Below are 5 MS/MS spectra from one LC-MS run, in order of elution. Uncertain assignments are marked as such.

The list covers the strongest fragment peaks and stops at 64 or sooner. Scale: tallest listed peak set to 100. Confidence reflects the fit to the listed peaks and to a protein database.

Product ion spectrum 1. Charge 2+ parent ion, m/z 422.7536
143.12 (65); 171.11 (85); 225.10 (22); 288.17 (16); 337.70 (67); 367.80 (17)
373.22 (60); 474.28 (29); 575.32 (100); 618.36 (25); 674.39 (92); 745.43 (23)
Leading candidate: VAVTGNKR
Certainty: 0.99
Peaks accounted for:
143.12 (65) (a2); 171.11 (85) (b2); 225.10 (22) (n/a); 288.17 (16) (y5++); 337.70 (67) (y6++); 367.80 (17) (n/a)
373.22 (60) (y7++); 474.28 (29) (y4); 575.32 (100) (y5); 618.36 (25) (n/a); 674.39 (92) (y6); 745.43 (23) (y7)

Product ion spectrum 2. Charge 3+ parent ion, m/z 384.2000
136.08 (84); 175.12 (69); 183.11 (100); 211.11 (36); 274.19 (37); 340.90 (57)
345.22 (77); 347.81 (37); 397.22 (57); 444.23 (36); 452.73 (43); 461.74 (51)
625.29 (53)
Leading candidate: EVEREYAVR
Certainty: 0.99
Peaks accounted for:
136.08 (84) (immonium Y); 175.12 (69) (y1); 183.11 (100) (n/a); 211.11 (36) (b2-H2O); 274.19 (37) (y2); 340.90 (57) (n/a)
345.22 (77) (y3); 347.81 (37) (n/a); 397.22 (57) (y6++); 444.23 (36) (n/a); 452.73 (43) (y7-H2O++); 461.74 (51) (y7++)
625.29 (53) (b5-H2O)

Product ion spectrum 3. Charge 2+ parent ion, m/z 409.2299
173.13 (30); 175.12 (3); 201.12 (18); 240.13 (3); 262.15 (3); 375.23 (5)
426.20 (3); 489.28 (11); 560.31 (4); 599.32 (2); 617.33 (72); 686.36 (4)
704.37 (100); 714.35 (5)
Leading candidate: ISGANLSR
Certainty: 0.99
Peaks accounted for:
173.13 (30) (a2); 175.12 (3) (y1); 201.12 (18) (b2); 240.13 (3) (b3-H2O); 262.15 (3) (y2); 375.23 (5) (y3)
426.20 (3) (b5-NH3); 489.28 (11) (y4); 560.31 (4) (y5); 599.32 (2) (y6-H2O); 617.33 (72) (y6); 686.36 (4) (y7-H2O)
704.37 (100) (y7); 714.35 (5) (n/a)

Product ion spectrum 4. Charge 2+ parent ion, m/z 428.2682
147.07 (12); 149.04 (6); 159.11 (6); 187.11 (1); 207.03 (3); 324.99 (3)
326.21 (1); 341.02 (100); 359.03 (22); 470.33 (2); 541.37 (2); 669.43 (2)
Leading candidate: SVQAPLLK
Certainty: 0.90
Peaks accounted for:
147.07 (12) (n/a); 149.04 (6) (n/a); 159.11 (6) (a2); 187.11 (1) (b2); 207.03 (3) (n/a); 324.99 (3) (n/a)
326.21 (1) (n/a); 341.02 (100) (n/a); 359.03 (22) (n/a); 470.33 (2) (y4); 541.37 (2) (y5); 669.43 (2) (y6)

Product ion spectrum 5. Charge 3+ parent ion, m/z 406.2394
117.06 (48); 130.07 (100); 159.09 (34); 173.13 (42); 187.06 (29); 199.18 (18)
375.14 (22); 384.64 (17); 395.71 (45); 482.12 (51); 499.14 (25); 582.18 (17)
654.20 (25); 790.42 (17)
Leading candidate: TVLIPFENKR
Certainty: 0.55
Peaks accounted for:
117.06 (48) (n/a); 130.07 (100) (n/a); 159.09 (34) (n/a); 173.13 (42) (a2); 187.06 (29) (n/a); 199.18 (18) (n/a)
375.14 (22) (n/a); 384.64 (17) (n/a); 395.71 (45) (y6++); 482.12 (51) (n/a); 499.14 (25) (n/a); 582.18 (17) (n/a)
654.20 (25) (n/a); 790.42 (17) (y6)

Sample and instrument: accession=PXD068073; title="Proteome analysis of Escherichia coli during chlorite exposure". The sample derives from Escherichia coli. The digest was prepared with trypsin. The mass spectrometer used for acquisition was Orbitrap Astral.